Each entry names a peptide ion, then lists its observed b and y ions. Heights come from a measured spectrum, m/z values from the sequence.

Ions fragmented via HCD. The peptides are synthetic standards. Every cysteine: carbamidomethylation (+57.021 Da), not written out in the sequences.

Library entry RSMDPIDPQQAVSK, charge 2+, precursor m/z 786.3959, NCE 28
234.145|22 [y2]
333.213|6 [y3]
404.250|6 [y4]
490.208|78 [b4]
584.774|11 [b10 2+]
620.293|22 [b11 2+]
700.345|11 [b6]
757.420|72 [y7]
815.372|100 [b7]
1040.483|6 [b9]
1082.584|44 [y10]
1239.579|11 [b11]
1338.647|17 [b12]

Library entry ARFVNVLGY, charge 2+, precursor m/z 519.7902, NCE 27
182.081|48 [y1]
239.103|74 [y2]
294.666|5 [b5 2+]
344.200|9 [b6 2+]
352.187|10 [y3]
400.742|2 [b7 2+]
429.253|2 [b8 2+]
474.282|4 [b4]
588.325|24 [b5]
687.394|94 [b6]
800.478|100 [b7]
857.499|47 [b8]

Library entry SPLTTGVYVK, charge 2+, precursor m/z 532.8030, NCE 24
147.113|12 [y1]
185.092|38 [b2]
246.181|5 [y2]
298.176|29 [b3]
399.224|18 [b4]
409.245|9 [y3]
440.761|9 [y8 2+]
489.287|71 [y9 2+]
500.271|4 [b5]
508.313|3 [y4]
557.293|1 [b6]
565.334|25 [y5]
656.361|5 [b7]
666.382|54 [y6]
767.430|100 [y7]
819.425|5 [b8]
880.514|65 [y8]
918.493|5 [b9]
977.567|2 [y9]

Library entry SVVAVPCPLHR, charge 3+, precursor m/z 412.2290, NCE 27
175.119|6 [y1]
187.108|28 [b2]
261.661|2 [y4 2+]
286.176|4 [b3]
312.178|2 [y2]
341.676|5 [y5 2+]
357.213|4 [b4]
390.203|100 [y6 2+]
425.262|1 [y3]
439.737|16 [y7 2+]
456.282|2 [b5]
475.255|3 [y8 2+]
522.315|45 [y4]
524.790|4 [y9 2+]
682.345|8 [y5]
779.398|72 [y6]
878.466|3 [y7]
949.504|2 [y8]

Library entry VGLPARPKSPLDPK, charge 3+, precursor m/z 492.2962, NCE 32
147.113|10 [y1]
157.097|8 [b2]
244.166|100 [y2]
270.181|4 [b3]
359.193|1 [y3]
554.827|1 [y10 2+]
569.329|2 [y5]
594.372|3 [b6]
603.354|43 [y11 2+]
616.362|8 [b12 2+]
659.896|3 [y12 2+]
688.406|20 [y13 2+]
819.520|3 [b8]
881.509|1 [y8]
906.552|2 [b9]